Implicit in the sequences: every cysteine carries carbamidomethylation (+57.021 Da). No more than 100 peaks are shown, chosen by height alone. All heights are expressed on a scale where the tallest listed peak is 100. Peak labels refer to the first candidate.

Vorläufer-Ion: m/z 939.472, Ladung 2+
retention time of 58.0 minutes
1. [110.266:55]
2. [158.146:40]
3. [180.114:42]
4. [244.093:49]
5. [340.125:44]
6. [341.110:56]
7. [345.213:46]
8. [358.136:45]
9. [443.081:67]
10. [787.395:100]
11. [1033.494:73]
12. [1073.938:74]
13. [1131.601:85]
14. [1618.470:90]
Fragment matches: {"345.213": "y_3", "1131.601": "y_10", "244.093": "b_2", "358.136": "b_3", "340.125": "b_3-H2O", "341.110": "b_3-NH3"}
Peptide: QDNLFEPPYSTLQPTK, 0.90
Molecular formula: C85H128N20O28 | Intensity explained: 38% | Backbone bonds with an ion: 4 of 15 | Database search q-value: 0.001 | Protein: ArgE/DapE family peptidase (HMPREF9195_02074, A0AA87TE75) | Location: 250-265

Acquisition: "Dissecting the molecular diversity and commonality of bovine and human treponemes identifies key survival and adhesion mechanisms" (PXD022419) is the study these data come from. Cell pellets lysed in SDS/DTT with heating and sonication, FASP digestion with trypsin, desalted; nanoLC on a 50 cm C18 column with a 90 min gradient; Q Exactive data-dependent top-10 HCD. Sample conditions: material: cell pellet. The digestion used trypsin. Measured on Q Exactive.